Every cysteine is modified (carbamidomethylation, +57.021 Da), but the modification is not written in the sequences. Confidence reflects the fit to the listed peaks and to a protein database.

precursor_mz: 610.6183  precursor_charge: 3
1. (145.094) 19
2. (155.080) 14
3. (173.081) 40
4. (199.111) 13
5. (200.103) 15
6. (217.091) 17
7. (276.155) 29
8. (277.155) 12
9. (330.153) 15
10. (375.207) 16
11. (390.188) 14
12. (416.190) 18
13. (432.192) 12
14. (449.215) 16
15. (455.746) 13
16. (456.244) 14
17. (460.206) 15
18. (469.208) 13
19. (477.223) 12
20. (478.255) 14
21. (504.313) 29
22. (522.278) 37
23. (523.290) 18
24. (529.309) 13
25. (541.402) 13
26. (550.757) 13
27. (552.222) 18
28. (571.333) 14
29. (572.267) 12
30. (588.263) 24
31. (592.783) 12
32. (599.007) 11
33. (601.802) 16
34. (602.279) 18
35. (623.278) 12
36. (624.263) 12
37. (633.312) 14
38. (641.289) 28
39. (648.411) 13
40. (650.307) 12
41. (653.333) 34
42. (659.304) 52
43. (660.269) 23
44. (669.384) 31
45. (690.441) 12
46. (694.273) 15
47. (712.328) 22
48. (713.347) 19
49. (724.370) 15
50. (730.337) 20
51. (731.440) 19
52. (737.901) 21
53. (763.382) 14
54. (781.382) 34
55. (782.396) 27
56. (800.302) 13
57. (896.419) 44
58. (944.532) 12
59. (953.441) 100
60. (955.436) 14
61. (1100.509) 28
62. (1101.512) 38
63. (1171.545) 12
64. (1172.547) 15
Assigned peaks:
  276.155 y2 +EK
  653.333 y5 +MFV
  724.370 y6 +A
  896.419 y8 +N[+0.9840]G
  953.441 y9 +G
  477.223 y9^2+
  1100.509 y10 +F
  550.757 y10^2+
  1171.545 y11 +A
  460.206 b5
  588.263 b6 +Q
  659.304 b7 +A
  730.337 b8 +A
  763.382 y7-H2O
  155.080 b2-H2O
  641.289 b7-H2O
  712.328 b8-H2O
  1101.512 y10 iso1
  1172.547 y11 iso1
Peptide call: ATSEAQAAFGN[+0.9840]GAMFVEK (confidence 0.99)
Mods: deamidation on N11
Molecular formula: C79H120N20O28S
Theoretical neutral mass: 1828.8302 Da
Mass error: +1.6 ppm
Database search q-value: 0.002
Organism: Toxoplasma gondii
Observed mass: 1828.833 Da
Residues the ladder does not order: A1-A5, N11-G12, M14-V16, E17-K18

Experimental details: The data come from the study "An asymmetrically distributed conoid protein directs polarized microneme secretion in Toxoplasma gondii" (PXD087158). Organism: Toxoplasma gondii ME49. The sample: extract: streptavidin enrichment of biotinylated proteins, in-gel tryptic digest. The proteins underwent trypsin digestion.